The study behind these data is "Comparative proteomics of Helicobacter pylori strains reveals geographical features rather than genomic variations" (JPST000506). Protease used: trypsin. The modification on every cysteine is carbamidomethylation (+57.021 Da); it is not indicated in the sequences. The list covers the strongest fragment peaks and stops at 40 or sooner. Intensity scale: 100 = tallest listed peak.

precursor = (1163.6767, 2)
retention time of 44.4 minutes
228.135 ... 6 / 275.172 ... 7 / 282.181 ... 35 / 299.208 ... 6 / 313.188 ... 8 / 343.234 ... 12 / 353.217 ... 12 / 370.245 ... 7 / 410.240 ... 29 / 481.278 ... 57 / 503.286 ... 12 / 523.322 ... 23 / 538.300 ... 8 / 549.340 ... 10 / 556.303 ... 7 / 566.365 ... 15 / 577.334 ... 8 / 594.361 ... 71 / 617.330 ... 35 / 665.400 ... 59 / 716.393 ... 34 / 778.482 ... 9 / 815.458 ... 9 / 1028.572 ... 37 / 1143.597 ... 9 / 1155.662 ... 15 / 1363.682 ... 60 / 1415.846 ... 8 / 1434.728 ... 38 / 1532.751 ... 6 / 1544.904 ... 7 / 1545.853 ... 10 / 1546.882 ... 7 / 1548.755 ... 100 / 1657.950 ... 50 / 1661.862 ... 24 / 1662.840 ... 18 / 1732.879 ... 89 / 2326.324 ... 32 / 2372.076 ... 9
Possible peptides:
- LGGVASAILEFLSEQNILKPVK, 90%
Modifications: none
Monoisotopic mass: 2325.3308 Da
Mass error: +3.5 ppm
Explained intensity: 14%
Backbone bonds with an ion: 6 of 21
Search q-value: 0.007
Protein: 1-deoxy-D-xylulose-5-phosphate synthase (dxs, O25121)
Position in protein: 557-578
Order not fixed by the main ion series: L1-G3, V4-A7, L9-E10, F11-L12, S13-K19, P20-K22
Fragment annotation: 343.234 is y3; 1155.662 is y10; 1415.846 is y12; 1657.950 is y14; 228.135 is b3; 556.303 is b7; 538.300 is b7-H2O; 2326.324 is precursor
Probably co-isolated: APLAQIAINAGYDGGVVVNEVQK (2+, m/z 1163.62): 275.172 is y2; 282.181 is b3; 353.217 is b4; 481.278 is b5; 503.286 is y4; 594.361 is b6; 617.330 is y5; 665.400 is b7; 716.393 is y6; 778.482 is b8; 815.458 is y7; 1028.572 is y10; 1143.597 is y11; 1363.682 is y13; 1434.728 is y14; 1732.879 is y17